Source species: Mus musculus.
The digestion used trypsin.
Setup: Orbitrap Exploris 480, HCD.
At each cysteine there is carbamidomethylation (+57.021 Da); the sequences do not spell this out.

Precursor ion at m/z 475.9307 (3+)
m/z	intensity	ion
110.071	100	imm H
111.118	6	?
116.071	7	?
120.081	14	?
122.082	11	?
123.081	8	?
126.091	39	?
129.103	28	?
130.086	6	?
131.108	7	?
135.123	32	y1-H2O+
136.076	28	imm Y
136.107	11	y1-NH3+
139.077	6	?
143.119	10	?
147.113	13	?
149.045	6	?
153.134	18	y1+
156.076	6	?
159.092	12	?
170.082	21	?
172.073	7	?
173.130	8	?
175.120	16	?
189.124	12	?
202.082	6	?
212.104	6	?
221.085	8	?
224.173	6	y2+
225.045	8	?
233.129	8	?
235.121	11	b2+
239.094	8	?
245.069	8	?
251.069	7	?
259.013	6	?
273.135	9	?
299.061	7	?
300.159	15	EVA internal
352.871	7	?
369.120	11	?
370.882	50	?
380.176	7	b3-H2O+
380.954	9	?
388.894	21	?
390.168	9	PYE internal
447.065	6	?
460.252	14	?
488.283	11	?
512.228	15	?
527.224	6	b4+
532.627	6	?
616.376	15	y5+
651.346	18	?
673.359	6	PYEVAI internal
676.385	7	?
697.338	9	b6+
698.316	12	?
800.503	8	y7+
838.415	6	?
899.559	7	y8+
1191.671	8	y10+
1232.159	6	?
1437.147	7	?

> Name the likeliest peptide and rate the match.
HPYEVAIK[Label:13C(6)]EEAK[Label:13C(6)]
Estimated probability: 0.99

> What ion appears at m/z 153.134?
m/z 153.134 represents y1+, namely the last residue (K), charge 1+.

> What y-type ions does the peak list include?
y1, y2, y5, y7, y8 and y10.